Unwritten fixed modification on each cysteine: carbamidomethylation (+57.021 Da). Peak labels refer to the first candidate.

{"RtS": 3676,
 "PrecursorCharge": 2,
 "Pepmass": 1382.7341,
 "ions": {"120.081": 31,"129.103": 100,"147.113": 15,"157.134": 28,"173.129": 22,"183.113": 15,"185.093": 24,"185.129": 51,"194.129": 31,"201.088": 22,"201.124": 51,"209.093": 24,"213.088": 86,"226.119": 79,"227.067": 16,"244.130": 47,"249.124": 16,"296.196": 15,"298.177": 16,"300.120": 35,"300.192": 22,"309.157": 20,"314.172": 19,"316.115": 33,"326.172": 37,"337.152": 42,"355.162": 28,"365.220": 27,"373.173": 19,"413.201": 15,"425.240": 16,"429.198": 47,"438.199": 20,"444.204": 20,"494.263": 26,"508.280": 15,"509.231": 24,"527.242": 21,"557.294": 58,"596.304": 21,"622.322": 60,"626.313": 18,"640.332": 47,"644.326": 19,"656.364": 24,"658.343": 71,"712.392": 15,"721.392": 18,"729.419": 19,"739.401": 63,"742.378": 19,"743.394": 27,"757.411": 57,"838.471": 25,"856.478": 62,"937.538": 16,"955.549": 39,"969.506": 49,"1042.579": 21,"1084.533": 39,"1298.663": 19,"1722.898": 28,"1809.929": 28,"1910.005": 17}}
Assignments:
147.11: y1 +K
365.22: y3 +FA
494.26: y4 +E
742.38: y6 +TF
969.51: y8 +LN
1084.53: y9 +D
1298.66: y11 +TI
1722.90: y15
1809.93: y16 +S
185.13: b2 +IA
314.17: b3 +E
429.20: b4 +D
557.29: b5 +K
658.34: b6 +T
757.41: b7 +V
856.48: b8 +V
955.55: b9 +V
1042.58: b10 +S
129.10: y1-H2O
201.12: y2-NH3
640.33: b6-H2O
739.40: b7-H2O
838.47: b8-H2O
937.54: b9-H2O
157.13: a2
729.42: a7
185.09: internal-SP
201.09: internal-AE
213.09: internal-PD
244.13: internal-DK
249.12: internal-TF
300.12: internal-SPD
300.19: internal-TVV
316.12: internal-AED
326.17: internal-PDI
355.16: internal-EDK-H2O
373.17: internal-EDK
413.20: internal-SPDI
425.24: internal-PDIV
120.08: imm(F)
Interpretation: IAEDKTVVVSPDIVTIDLNTFEFAK (prob. 99%)
Elemental formula: C126H202N28O41
Monoisotopic mass: 2763.4582 Da
Precursor error: -1.7 ppm
Matched intensity: 71%
From protein: Polypeptide N-acetylgalactosaminyltransferase 6 (GALNT6, Q8NCL4)
Position in protein: 286-310
Observed mass: 2763.454 Da
Residues whose order the peaks leave open: I1-A2, P11-V14, T15-I16, L18-N19, T20-F21, F23-A24

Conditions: Biological source: Homo sapiens. The peptides result from digestion with trypsin. MS/MS fragmentation: HCD.